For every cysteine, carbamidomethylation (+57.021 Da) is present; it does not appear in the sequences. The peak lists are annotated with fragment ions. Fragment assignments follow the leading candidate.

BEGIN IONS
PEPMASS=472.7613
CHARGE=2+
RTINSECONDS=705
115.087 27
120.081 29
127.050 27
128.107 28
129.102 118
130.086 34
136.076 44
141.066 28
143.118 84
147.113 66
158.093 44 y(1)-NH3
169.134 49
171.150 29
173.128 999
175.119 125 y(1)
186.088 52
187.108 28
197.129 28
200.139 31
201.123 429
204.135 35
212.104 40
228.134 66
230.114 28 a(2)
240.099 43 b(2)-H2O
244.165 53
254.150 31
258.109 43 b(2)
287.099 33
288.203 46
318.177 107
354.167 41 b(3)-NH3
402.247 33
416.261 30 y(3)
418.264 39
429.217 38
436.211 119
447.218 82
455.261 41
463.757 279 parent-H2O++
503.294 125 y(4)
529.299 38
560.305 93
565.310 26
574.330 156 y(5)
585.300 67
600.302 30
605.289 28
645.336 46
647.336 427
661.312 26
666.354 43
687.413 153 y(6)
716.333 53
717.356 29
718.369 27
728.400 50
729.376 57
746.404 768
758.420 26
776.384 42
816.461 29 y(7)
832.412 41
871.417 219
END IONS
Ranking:
#1 QELASLQR (secure, 98%)
Monoisotopic mass: 943.5087 Da | Bonds covered: 6 of 7 | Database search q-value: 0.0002 | Observed mass: 943.508 Da

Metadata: Derived from Scophthalmus maximus. The sample: material: liver lipid droplets; time: 48 hours post-injection; treatment: PBS injection (control). The protein sample was treated with trypsin for digestion. Fragmentation: HCD; instrument: Q Exactive HF.